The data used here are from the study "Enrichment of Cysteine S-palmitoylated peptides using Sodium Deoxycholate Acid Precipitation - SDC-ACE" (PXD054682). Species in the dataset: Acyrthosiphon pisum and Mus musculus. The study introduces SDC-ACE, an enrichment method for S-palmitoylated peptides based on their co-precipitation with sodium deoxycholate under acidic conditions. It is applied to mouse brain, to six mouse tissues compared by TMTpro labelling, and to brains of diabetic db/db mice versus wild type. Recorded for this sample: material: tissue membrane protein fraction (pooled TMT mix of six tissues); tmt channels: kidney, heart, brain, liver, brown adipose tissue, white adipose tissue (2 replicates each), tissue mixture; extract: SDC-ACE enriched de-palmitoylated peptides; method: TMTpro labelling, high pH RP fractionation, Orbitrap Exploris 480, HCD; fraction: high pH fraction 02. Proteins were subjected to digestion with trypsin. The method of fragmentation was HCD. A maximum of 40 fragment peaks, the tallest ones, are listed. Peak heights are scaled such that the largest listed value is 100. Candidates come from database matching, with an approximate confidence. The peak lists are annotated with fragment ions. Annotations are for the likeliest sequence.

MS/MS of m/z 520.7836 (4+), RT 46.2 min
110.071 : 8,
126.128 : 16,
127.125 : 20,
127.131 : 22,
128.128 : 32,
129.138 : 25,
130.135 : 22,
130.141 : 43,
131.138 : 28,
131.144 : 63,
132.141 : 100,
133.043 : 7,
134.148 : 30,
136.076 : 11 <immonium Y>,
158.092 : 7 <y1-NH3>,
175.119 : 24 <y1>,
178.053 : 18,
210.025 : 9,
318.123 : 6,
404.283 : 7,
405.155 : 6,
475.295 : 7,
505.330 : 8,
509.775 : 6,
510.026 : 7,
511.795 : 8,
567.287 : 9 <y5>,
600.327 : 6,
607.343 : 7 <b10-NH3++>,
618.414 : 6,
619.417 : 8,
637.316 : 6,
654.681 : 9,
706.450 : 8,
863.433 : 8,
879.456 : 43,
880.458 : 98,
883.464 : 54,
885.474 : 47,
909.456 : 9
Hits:
* TYRLRLEAARPADAGTYR 0.60
* none of these 0.40